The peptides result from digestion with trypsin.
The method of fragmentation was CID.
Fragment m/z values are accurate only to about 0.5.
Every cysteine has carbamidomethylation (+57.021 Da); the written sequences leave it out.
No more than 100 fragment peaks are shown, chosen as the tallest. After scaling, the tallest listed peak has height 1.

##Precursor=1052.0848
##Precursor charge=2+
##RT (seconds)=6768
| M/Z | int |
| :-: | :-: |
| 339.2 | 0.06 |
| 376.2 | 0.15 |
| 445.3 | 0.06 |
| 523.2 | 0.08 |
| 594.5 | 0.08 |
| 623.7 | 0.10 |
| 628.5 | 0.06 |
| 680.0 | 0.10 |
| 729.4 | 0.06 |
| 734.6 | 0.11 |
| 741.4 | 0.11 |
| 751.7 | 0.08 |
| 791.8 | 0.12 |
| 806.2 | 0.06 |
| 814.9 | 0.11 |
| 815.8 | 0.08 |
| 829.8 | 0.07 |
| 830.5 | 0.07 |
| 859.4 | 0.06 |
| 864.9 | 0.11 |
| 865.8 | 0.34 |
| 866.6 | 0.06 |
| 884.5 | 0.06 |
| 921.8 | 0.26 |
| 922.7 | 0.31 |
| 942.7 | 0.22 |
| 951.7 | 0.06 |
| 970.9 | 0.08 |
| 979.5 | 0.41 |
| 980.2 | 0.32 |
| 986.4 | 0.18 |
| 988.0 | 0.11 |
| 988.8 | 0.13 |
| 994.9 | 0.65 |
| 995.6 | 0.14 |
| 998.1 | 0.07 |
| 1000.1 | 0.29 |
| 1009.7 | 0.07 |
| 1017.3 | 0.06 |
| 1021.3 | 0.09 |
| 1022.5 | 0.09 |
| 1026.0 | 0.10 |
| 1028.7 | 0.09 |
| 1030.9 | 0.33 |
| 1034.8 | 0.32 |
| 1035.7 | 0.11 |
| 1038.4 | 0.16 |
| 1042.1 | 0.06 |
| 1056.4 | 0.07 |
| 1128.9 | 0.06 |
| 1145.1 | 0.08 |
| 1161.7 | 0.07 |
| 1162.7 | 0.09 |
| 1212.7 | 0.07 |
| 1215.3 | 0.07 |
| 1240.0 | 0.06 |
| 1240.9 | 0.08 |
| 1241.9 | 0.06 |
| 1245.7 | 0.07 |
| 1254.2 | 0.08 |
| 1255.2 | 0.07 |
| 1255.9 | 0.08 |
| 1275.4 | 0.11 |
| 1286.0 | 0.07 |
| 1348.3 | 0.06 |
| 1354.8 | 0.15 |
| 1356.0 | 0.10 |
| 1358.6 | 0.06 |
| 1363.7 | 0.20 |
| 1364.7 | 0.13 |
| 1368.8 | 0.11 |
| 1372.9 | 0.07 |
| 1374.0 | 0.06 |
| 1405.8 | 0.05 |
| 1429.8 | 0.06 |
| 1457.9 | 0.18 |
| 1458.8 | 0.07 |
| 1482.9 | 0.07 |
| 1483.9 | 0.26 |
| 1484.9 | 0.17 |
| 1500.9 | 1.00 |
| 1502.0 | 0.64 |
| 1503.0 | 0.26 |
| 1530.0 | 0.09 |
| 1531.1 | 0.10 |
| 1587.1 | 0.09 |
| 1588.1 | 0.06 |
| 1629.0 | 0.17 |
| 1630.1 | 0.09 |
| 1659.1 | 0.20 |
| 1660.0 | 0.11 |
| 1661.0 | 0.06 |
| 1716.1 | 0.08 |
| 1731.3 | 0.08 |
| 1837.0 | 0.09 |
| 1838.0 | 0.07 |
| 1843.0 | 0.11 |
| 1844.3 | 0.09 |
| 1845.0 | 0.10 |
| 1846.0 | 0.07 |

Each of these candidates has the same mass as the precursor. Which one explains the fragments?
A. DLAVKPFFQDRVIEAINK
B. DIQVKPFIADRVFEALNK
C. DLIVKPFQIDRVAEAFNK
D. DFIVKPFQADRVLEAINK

D fits best. Looking at matched b and y ions, we get 11 for A, 11 for B, 5 for C and 18 for D.

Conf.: high
Labelled peaks: [(445.3, "y4"), (942.7, "y8"), (1128.9, "y10"), (1500.9, "y13"), (1629.0, "y14"), (994.9, "y17^2"), (376.2, "b3"), (1161.7, "b10"), (1530.0, "b13"), (1659.1, "b14"), (865.8, "b15^2"), (1843.0, "b16"), (979.5, "b17^2"), (1482.9, "y13-H2O"), (1483.9, "y13-NH3"), (830.5, "b7-NH3"), (1028.7, "b9-H2O"), (1484.9, "y13-NH3 isotope"), (1502.0, "y13 isotope"), (1531.1, "b13 isotope"), (1630.1, "y14 isotope"), (1660.0, "b14 isotope")]